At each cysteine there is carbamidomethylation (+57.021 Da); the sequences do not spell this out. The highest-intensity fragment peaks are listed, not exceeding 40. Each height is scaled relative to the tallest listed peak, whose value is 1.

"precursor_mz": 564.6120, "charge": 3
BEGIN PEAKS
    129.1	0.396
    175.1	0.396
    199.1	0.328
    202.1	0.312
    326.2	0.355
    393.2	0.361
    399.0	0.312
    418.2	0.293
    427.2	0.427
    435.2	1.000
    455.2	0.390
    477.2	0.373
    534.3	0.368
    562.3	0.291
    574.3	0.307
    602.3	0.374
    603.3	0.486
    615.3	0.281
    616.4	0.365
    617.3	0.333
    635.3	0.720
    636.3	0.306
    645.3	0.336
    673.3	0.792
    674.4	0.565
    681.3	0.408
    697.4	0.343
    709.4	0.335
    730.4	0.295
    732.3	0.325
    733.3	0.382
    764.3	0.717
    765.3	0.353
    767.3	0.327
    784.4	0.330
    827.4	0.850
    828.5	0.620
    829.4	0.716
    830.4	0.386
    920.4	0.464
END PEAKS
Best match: HVAFFAVGVEGANMDK - very strong, 99%
Mods: none
Molecular formula: C76H114N20O22S
Mass error: +0.3 ppm
Bonds covered: 8 of 15
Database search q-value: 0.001
Source protein: von Willebrand factor, type A (Tery_2368, Q112I6)
Position in protein: 155-170
Taxon: Trichodesmium erythraeum
Order not shown by the fragments: H1-F4, G11-N13, M14-K16
Peak labels: b(6) = 673.3 | y(6) = 635.3 | y(7) = 764.3 | b(8) = 829.4 | y(9) = 920.4 | y(1)-H2O = 129.1 | b(4) = 455.2 | b(8) M+1 = 830.4 | b(5) = 602.3 | y(3) = 393.2 | y(7) M+1 = 765.3 | y(6) M+1 = 636.3

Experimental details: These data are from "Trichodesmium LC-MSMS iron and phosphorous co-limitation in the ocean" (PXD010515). Source species: Trichodesmium erythraeum IMS101. Protease used: trypsin. Spectra were acquired on Orbitrap Fusion. Expect fragment mass errors of up to 0.5 m/z.